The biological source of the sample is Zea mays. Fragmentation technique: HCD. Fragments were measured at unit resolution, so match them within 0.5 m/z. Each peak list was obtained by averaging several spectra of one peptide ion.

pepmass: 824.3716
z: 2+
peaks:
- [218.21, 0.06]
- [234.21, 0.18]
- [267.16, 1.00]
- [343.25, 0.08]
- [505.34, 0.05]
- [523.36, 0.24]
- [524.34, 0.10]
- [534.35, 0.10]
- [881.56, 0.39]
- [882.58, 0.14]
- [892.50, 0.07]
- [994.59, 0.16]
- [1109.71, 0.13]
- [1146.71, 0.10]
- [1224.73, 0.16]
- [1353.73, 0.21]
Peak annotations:
234.21 y2 +SK
523.36 y5 +AAF
881.56 y8 +NPF
994.59 y9 +I
1109.71 y10 +D
1224.73 y11 +D
1353.73 y12 +E
505.34 y5-H2O
267.16 a2
524.34 y5 13C
882.58 y8 13C
ID: MYEDDINPFAAFSK 99%
Mods: none
Elemental formula: C75H106N16O24S
Theoretical neutral mass: 1646.7287 Da
Intensity explained: 87%
Bond coverage: 7 of 13
Stretches of unproven order: M1-Y2, N7-F9, A10-F12, S13-K14